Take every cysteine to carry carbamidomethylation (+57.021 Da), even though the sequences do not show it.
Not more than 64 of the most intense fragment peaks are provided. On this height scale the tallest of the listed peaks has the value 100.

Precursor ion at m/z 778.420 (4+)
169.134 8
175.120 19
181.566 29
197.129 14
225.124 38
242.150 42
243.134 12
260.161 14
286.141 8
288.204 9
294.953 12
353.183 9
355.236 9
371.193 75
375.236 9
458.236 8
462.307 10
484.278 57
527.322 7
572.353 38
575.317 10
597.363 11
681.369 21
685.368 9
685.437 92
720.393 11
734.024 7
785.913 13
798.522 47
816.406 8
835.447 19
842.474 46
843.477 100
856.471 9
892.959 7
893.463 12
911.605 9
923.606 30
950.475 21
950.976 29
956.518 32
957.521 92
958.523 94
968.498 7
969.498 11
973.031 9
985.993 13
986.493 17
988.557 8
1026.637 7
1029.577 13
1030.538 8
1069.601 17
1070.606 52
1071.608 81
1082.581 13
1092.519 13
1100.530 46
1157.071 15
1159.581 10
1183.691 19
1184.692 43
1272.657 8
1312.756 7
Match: RPEGQLPPIVTHNMVDDANDLILNK(+42.01)IR
How sure: secure
Competing matches: none close
Modified residues: acetylation on K25 | Molecular formula: C135H224N40O42S | Calculated monoisotopic mass: 3109.6343 Da | Explained intensity: 33% | Source protein: Glycogen [starch] synthase isoform 2 (GSY2, P27472) | Location: 434-460 | Taxon: Saccharomyces cerevisiae | Observed mass: 3109.651 Da | Residues whose order the peaks leave open: R1-L6, P7-I9, V10-H12, N24-K25
What each peak is:
175.120 y1
288.204 y2
572.353 y4
681.369 b6
685.437 y5
720.393 b13++
734.024 b20+++
785.913 b14++
798.522 y6
835.447 b15++
892.959 b16++
893.463 y15++
911.605 y7
950.475 b17++
950.976 b17++ isotope
985.993 b18++
986.493 b18++ isotope
988.557 b9
1026.637 y8
1070.606 b10-NH3
1100.530 b20++
1157.071 b21++

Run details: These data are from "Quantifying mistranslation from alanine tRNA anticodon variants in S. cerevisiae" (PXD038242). Species of origin: Saccharomyces cerevisiae. The study measures how much alanine is wrongly incorporated into yeast proteins when cells express one of 57 alanine tRNAs with altered anticodons. Each strain carries a single-copy plasmid with one tRNA variant under doxycycline induction, and the proteome is analysed by LC-MS/MS to detect substitutions of the codon-specified amino acid by alanine. Conditions of this sample: material: cells; medium: medium lacking leucine and uracil. Proteolytic enzyme: trypsin. Recorded with HCD fragmentation (instrument: Orbitrap Eclipse).